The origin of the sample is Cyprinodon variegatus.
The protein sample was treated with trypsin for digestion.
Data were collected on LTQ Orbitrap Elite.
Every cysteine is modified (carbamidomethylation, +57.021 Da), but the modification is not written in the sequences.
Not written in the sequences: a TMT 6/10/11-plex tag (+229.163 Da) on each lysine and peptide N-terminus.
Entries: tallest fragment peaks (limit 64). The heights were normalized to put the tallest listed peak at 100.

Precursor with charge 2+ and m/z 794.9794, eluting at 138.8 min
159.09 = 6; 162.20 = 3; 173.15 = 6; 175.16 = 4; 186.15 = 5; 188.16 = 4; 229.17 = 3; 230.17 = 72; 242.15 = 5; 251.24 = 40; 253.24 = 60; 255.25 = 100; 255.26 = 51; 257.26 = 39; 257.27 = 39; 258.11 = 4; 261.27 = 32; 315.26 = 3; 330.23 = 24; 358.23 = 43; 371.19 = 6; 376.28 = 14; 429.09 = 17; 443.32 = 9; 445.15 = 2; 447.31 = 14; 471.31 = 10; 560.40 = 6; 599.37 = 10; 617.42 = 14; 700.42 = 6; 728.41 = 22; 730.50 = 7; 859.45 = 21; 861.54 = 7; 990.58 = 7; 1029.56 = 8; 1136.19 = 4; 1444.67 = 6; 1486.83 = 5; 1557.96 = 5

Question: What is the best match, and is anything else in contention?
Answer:
- QIQEMLGLAK (confidence 99%)

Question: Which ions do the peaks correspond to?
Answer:
intact tag 230.17
internal GLA 242.15
a1 330.23
b1 358.23
internal IQE 371.19
y1 376.28
a2 443.32
y2 447.31
b2 471.31
y3 560.40
b3 599.37
y4 617.42
a4 700.42
b4 728.41
y5 730.50
b5 859.45
y6 861.54
y7 990.58
b7 1029.56

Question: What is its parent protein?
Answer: Protein transport protein SEC23 (A0A3Q2GNZ3), residues 199 to 208.

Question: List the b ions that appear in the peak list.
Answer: b1, b2, b3, b4, b5 and b7.

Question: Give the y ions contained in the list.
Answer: y1, y2, y3, y4, y5, y6 and y7.